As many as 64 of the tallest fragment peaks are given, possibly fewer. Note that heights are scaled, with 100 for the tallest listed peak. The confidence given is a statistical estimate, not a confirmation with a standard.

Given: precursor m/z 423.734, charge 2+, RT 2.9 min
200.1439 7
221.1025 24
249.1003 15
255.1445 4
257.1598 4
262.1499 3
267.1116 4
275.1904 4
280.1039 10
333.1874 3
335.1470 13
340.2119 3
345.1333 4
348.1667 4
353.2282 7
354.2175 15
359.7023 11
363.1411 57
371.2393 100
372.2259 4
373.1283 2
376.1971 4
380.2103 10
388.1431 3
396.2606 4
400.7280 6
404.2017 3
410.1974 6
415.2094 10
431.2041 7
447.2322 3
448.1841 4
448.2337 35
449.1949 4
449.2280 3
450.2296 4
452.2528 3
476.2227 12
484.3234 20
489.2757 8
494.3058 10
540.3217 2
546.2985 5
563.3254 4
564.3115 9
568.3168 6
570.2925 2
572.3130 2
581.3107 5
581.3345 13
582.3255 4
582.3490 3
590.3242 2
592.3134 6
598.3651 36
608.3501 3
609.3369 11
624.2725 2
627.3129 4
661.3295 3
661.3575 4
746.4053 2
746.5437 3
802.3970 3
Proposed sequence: (pyro)-EHNIPVR (prob. 0.25)
Observed mass: 845.453 Da
Peak annotations: a(2) (221.10); b(2) (249.10); y(2)-NH3 (257.16); a(3) (335.15); b(3)-H2O (345.13); y(3)-H2O (353.23); y(3)-NH3 (354.22); y(6)-NH3^2 (359.70); b(3) (363.14); y(3) (371.24); b(4) (476.22); y(4) (484.32); y(5)-NH3 (581.33); y(5) (598.37)

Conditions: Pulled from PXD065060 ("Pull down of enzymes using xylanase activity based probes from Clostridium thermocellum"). The sample comes from Acetivibrio thermocellus DSM 2360. Recorded for this sample: strain: DSM 2360; material: secretome; medium: MTC medium with cellobiose. The enzyme used for digestion was trypsin. The spectra were recorded on timsTOF HT.